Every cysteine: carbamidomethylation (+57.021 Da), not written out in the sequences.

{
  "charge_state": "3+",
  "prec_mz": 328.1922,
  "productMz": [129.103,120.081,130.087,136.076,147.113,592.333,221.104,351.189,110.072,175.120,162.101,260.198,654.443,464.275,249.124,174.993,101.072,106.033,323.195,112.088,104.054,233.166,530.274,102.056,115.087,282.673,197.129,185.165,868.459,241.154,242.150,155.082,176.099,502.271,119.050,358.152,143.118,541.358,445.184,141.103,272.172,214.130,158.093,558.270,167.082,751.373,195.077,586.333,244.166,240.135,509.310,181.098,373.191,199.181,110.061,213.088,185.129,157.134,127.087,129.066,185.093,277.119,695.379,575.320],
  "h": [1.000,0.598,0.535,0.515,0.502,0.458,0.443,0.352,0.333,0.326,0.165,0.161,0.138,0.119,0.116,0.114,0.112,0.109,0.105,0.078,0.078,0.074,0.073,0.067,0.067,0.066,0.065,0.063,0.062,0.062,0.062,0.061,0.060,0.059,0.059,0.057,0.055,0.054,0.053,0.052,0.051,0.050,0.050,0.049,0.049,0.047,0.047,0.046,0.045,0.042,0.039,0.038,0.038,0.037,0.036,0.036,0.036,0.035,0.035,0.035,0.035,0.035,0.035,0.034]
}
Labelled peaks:
* 129.103 = y_1-18
* 130.087 = y_1-17
* 147.113 = y_1
* 592.333 = b_5
* 351.189 = b_3
* 110.072 = Imm-H
* 260.198 = y_2
* 464.275 = b_4
* 101.072 = Imm-Q
* 323.195 = a_3
* 112.088 = Imm-R-17
* 104.054 = Imm-M
* 176.099 = b_3^2+
* 502.271 = y_4-17
* 214.130 = b_2
* 373.191 = internal LQM
Possible peptides:
#1 RGHLQMLK | high, 99%
Formula: C42H75N15O10S; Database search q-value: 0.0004; Protein's organism: Mus musculus

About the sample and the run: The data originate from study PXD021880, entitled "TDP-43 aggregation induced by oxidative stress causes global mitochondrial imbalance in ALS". The material is from Mus musculus. Proteins were cut into peptides with trypsin. Acquisition was done on Q Exactive HF. The software merged each recognised isotope cluster into one peak at charge 1.